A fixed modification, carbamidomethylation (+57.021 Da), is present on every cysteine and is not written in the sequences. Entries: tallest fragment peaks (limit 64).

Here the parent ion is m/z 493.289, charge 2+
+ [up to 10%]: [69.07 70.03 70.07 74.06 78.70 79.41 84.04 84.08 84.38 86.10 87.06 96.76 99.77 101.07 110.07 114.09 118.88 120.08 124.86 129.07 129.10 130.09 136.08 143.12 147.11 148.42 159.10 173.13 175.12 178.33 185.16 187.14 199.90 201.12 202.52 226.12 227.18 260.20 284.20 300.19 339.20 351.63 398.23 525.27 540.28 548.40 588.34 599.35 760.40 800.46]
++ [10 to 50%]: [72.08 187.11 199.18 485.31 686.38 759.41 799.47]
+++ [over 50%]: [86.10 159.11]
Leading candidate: SVLSNPQIK
Match confidence: 0.99
Elemental formula: C43H76N12O14; Calculated monoisotopic mass: 984.5604 Da; Share of listed intensity explained: 73%; Source protein: Peripheral plasma membrane protein CASK-like (TRIADDRAFT_55243, B3RUD3)
Fragment assignments: 70.07 [Imm-P] | 72.08 [Imm-V] | 84.04 [Imm-Q-NH3] | 84.08 [Imm-K-NH3] | 86.10 [Imm-L/I] | 87.06 [Imm-N] | 101.07 [Imm-Q] | 129.10 [y1-H2O] | 130.09 [y1-NH3] | 147.11 [y1] | 159.11 [a2] | 173.13 [internal LS-CO] | 187.11 [b2] | 201.12 [internal LS] | 226.12 [internal PQ] | 260.20 [y2] | 300.19 [b3] | 339.20 [internal PQI] | 485.31 [y4] | 599.35 [y5] | 686.38 [y6] | 799.47 [y7]

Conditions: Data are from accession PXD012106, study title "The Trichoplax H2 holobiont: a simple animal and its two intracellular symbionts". Sample: Trichoplax sp. H2. Conditions of this sample: material: whole animals. The digestion used trypsin. Setup: Q Exactive, HCD.